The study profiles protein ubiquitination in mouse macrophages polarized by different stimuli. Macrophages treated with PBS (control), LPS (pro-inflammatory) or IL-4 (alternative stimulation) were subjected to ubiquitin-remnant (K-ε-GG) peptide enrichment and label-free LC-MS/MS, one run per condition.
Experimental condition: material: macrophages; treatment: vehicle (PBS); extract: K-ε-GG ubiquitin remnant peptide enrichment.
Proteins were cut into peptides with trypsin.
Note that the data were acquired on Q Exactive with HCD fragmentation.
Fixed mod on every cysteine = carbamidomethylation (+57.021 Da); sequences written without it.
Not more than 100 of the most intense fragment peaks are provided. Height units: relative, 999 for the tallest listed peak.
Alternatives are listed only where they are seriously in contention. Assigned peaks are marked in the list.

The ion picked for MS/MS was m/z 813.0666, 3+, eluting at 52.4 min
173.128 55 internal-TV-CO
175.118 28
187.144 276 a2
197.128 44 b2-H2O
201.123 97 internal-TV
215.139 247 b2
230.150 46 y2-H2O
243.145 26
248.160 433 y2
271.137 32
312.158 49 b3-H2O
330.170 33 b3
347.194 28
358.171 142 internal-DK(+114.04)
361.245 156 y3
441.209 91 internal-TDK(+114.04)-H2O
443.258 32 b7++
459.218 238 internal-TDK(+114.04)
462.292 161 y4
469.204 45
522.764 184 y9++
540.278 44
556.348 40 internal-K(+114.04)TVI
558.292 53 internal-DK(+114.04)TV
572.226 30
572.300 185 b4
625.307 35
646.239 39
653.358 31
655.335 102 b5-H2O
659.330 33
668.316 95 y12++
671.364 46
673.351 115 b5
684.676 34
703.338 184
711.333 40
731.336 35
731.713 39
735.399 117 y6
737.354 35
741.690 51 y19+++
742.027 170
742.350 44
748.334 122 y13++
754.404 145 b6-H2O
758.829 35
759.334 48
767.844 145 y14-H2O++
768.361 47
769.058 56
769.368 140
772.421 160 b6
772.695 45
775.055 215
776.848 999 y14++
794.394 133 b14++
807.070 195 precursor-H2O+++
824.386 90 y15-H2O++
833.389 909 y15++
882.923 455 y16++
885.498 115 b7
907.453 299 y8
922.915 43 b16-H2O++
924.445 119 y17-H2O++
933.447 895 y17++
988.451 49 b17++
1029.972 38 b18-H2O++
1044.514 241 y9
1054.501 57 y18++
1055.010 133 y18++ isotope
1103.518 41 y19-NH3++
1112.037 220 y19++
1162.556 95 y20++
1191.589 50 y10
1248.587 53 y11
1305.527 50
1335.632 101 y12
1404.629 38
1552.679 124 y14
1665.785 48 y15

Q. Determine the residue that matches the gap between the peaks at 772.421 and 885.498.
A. For a gap of 113.077, the match is leucine or isoleucine (L/I), with residue mass 113.084.

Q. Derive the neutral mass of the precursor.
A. Using (m/z − 1.00728) × 3, the mass is 2436.178 Da.

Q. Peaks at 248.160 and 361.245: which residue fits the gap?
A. Observed 113.085, residue mass 113.084, matched to leucine or isoleucine (L/I).

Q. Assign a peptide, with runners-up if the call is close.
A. LTDK(+114.04)TVIGCSGFHGDCLTLTK
Reliability: 99%